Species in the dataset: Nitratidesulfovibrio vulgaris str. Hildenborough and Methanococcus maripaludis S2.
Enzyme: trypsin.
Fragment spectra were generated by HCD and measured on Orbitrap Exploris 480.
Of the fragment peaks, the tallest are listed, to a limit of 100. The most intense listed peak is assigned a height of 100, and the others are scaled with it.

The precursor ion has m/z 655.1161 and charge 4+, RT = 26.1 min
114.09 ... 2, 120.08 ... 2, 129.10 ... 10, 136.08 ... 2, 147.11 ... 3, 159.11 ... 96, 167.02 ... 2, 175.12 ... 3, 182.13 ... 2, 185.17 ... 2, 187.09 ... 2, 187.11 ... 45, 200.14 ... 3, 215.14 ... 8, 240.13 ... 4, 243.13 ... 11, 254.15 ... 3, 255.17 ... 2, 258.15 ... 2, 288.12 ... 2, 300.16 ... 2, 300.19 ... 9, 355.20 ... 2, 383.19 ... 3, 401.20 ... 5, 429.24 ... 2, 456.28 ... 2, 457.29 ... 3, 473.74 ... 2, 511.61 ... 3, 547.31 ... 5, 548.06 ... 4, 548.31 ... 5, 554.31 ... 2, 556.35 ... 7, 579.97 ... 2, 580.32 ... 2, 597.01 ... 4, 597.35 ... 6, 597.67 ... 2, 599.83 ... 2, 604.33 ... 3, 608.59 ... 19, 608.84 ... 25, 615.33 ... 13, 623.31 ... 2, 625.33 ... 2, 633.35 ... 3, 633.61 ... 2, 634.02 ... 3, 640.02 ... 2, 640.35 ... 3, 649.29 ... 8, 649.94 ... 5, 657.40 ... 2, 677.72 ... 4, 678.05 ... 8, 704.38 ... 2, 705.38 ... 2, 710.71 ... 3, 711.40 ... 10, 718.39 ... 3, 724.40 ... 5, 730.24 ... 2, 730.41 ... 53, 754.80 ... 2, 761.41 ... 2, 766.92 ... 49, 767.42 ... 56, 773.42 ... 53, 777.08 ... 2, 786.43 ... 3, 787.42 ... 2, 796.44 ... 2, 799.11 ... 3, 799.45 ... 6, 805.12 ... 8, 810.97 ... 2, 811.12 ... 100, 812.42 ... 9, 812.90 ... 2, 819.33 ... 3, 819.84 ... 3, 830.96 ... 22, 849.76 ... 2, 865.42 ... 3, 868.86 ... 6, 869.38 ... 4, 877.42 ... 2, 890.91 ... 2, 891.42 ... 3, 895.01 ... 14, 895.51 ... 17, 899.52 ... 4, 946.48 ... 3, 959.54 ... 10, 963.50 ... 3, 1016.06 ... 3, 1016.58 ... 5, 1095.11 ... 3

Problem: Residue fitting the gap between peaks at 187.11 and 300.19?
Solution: The match is leucine or isoleucine (L/I): gap 113.08, residue mass 113.08.

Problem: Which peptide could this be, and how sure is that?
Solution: SVLEGTLEKKPENVIIYATSNRR - 0.99

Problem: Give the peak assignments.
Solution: imm. Y = 136.08, a2 = 159.11, y1 = 175.12, b2 = 187.11, TL internal = 215.14, EK-H2O internal = 240.13, LE internal = 243.13, EK internal = 258.15, EGT internal = 288.12, LEG internal = 300.16, b3 = 300.19, KPE internal = 355.20, b4 = 429.24, y13+++ = 511.61, y9++ = 547.31, y14+++ = 554.31, y20++++ = 580.32, y15+++ = 597.01, y15+++ isotope = 597.35, y21++++ = 608.59, y21++++ isotope = 608.84, y5-H2O = 615.33, y5 = 633.35, y16+++ = 640.02, y16+++ isotope = 640.35, y17+++ = 677.72, y17+++ isotope = 678.05, y6 = 704.38, y18+++ = 711.40, y12++ = 718.39, y19+++ = 730.41, y13++ = 766.92, y13++ isotope = 767.42, y20+++ = 773.42, y21+++ = 811.12, y14++ = 830.96, y15++ = 895.01, y15++ isotope = 895.51, y16++ = 959.54, y8-NH3 = 963.50, y17++ = 1016.06, y19++ = 1095.11